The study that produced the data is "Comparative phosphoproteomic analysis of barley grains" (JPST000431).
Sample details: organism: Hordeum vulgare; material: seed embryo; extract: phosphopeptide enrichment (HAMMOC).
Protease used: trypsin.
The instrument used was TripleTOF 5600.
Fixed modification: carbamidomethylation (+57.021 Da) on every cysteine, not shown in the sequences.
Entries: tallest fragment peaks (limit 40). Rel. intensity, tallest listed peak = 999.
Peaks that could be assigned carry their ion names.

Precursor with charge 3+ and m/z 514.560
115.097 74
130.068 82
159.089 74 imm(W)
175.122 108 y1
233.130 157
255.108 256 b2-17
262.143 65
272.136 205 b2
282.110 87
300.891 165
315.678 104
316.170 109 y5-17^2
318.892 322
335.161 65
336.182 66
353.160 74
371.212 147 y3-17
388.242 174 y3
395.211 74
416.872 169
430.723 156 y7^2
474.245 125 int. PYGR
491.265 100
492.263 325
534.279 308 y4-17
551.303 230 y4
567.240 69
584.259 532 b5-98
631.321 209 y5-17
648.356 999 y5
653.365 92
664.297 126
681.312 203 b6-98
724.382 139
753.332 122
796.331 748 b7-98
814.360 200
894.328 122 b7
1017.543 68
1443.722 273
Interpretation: DRWGS[+79.9663]PDPYGRR - 99%
PTMs: phosphorylation on S5 | Molecular formula: C63H93N22O22P | Monoisotopic mass: 1540.6572 Da | Explained intensity: 61% | Cleavages seen: 6 of 11 | Measured neutral mass: 1540.658 Da | Residues the ladder does not order: D1-R2, W3-S5, P6-D7, G10-R11